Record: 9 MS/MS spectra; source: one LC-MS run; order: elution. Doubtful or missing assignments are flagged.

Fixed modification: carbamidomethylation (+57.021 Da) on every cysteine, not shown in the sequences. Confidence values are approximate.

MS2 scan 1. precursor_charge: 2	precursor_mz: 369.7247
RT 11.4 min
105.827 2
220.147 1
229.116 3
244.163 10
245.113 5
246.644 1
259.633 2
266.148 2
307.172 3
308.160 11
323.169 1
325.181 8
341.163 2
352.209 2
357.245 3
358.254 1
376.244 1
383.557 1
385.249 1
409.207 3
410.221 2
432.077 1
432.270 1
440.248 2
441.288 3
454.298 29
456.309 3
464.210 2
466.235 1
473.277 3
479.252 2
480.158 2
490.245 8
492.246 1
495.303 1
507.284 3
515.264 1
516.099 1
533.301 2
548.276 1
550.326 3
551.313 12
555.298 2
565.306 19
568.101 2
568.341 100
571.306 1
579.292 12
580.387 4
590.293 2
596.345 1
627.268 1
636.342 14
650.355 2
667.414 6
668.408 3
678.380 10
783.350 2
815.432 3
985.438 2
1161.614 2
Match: unknown

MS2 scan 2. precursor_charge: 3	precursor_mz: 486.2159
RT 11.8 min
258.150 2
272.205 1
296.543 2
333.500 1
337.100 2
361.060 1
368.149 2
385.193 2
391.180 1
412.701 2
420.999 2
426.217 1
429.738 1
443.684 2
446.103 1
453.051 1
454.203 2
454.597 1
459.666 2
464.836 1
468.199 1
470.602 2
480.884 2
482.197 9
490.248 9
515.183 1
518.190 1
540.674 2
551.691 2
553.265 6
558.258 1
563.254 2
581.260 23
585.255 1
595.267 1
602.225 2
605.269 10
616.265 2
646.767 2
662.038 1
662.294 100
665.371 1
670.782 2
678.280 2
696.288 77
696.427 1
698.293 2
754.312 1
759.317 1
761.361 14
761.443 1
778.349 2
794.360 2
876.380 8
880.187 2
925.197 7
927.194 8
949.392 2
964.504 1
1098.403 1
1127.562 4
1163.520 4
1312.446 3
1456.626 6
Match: no peptide assigned

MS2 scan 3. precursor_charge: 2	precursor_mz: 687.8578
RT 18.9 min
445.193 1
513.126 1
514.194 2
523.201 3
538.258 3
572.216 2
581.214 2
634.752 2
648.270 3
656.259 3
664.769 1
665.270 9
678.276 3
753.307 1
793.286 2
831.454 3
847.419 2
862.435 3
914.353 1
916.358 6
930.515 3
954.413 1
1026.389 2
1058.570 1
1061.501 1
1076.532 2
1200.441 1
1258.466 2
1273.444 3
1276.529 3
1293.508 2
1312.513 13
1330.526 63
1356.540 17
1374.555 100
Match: AGSTQVSAEAAAALK (prob. 60%)
Peak identities: 831.454 -> y9; 930.515 -> y10; 1058.570 -> y11

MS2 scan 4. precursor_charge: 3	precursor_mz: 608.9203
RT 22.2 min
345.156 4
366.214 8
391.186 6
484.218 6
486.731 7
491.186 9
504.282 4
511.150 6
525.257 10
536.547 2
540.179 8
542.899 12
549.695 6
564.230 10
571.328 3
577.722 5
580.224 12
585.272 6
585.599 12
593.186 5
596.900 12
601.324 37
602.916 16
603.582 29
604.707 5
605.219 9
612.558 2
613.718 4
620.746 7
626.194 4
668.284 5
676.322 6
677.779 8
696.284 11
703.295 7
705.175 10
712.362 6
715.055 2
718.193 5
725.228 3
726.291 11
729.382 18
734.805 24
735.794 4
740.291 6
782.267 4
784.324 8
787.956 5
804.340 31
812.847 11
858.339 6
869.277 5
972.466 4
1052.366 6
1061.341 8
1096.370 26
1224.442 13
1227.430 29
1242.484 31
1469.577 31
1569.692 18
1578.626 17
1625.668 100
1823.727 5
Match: unassigned

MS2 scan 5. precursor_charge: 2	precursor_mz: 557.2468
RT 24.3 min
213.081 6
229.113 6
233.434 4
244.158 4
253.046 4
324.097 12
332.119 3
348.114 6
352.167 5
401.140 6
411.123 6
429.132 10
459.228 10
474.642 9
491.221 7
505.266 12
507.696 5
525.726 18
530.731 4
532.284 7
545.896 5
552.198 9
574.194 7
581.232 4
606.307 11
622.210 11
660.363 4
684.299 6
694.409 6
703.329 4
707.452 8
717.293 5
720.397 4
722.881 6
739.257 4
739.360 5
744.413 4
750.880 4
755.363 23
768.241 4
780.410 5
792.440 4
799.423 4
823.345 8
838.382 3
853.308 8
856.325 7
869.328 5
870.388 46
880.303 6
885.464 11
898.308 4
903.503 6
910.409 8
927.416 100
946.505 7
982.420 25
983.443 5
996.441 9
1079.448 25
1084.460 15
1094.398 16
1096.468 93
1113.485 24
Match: no peptide assigned

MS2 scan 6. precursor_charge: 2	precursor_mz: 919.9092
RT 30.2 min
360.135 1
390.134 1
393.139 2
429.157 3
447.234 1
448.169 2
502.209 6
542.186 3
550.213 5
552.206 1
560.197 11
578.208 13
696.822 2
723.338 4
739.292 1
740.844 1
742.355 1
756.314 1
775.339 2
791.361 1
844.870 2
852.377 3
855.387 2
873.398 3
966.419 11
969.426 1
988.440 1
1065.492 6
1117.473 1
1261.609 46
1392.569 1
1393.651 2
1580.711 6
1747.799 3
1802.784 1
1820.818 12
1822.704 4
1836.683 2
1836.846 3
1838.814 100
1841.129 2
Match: not identified

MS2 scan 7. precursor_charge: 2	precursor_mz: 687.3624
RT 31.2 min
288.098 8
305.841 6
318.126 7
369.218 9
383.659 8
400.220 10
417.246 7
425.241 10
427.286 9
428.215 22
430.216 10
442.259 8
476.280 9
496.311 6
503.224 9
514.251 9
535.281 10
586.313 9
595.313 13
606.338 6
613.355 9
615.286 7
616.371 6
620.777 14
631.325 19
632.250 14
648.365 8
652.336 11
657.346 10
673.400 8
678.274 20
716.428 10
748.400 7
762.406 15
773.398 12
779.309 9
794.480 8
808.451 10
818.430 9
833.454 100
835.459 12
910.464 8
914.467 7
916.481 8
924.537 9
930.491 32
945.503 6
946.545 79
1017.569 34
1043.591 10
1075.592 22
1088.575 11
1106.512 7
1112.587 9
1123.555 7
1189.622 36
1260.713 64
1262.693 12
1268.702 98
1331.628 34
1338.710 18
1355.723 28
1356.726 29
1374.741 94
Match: unknown

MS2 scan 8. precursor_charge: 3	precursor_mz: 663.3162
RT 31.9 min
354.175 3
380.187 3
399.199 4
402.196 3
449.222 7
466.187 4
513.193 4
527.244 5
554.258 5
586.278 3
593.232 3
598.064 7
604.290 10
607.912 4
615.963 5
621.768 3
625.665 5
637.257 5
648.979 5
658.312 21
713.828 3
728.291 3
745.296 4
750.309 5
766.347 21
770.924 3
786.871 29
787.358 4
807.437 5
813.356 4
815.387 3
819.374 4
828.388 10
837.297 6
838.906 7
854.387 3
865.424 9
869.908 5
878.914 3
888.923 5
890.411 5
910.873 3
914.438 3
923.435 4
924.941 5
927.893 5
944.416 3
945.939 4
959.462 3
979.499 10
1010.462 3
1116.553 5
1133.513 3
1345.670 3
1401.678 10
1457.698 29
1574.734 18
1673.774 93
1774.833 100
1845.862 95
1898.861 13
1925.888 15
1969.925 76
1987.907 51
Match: not identified

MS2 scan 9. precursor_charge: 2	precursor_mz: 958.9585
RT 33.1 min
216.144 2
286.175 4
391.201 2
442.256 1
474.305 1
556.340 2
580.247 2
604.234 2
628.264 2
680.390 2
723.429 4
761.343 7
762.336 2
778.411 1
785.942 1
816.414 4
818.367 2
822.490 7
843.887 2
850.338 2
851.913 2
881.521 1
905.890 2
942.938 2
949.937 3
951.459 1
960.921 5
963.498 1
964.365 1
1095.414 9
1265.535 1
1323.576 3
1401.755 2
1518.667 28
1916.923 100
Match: unknown

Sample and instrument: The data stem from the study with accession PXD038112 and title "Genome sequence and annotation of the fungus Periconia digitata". Material from Periconia digitata was analysed. Conditions of this sample: strain: Y3 (CNCM I-4278); material: mycelium. The peptides result from digestion with trypsin. The experiment used timsTOF Pro as its mass spectrometer.